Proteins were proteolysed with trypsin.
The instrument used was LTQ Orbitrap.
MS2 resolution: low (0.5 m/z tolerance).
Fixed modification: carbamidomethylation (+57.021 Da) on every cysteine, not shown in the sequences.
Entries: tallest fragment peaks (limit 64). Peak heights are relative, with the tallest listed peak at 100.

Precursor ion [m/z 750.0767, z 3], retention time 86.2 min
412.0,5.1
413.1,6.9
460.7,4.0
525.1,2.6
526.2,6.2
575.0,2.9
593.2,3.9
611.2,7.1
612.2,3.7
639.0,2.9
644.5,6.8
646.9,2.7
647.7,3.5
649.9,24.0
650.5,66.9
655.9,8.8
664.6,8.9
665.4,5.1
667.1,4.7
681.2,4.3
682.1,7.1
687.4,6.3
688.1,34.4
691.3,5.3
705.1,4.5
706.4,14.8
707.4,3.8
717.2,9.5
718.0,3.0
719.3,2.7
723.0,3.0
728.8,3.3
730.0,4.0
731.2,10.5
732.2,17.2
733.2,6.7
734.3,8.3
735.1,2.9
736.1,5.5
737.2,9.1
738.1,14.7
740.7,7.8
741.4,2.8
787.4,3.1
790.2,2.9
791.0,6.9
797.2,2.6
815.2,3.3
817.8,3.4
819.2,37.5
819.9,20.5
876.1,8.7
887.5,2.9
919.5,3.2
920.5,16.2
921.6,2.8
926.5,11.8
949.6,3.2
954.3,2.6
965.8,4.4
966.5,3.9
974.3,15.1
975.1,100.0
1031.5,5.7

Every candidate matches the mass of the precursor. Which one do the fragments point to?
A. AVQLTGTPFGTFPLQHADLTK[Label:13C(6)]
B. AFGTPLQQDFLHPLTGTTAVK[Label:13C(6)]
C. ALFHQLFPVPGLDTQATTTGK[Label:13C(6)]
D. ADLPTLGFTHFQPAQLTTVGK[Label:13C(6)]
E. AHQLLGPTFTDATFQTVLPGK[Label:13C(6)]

D, that is, ADLPTLGFTHFQPAQLTTVGK[Label:13C(6)]. Series b and y, matched ions: 6 for A, 1 for B, 5 for C, 15 for D and 3 for E.

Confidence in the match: 99%
Fragment matches: 650.5 (y18+++); 655.9 (b12-H2O++); 664.6 (b12++); 688.1 (y19+++); 717.2 (y13++); 791.0 (y14++); 819.2 (y15++); 876.1 (y16++); 920.5 (y9); 921.6 (y9 isotope); 926.5 (y17++); 975.1 (y18++)